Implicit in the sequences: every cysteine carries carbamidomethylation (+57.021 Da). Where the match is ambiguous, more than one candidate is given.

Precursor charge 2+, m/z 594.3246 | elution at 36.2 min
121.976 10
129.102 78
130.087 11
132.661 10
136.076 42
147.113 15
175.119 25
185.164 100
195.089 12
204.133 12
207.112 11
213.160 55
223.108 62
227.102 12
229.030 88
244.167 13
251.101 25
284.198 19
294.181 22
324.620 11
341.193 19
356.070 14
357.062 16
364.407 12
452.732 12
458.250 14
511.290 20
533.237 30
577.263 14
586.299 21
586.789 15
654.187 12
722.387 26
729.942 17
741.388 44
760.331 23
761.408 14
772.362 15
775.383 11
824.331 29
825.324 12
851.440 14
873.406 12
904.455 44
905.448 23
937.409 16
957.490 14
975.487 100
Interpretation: VLAYTEGLHGK [confident]
Modified residues: none
Molecular formula: C54H86N14O16
Mass error: +0.0 ppm
Share of listed intensity explained: 48%
Bonds covered: 7 of 10
From protein: Neurobeachin (NBEA, Q8NFP9)
Precursor neutral mass: 1186.635 Da
Interpreted peaks:
mz,ion
129.102,y1-H2O
130.087,y1-NH3
136.076,Imm-Y
147.113,y1
185.164,a2
195.089,internal HG
204.133,y2
213.160,b2
284.198,b3
341.193,y3
452.732,y8^2
511.290,y5
741.388,y7
904.455,y8
957.490,y9-H2O
975.487,y9

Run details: Sample source (organism): Homo sapiens. Sample details: material: frontal cortex; clinical group: Alzheimer's disease. Peptides were produced with trypsin as the protease. The instrument was Orbitrap Eclipse, and the fragmentation method was HCD.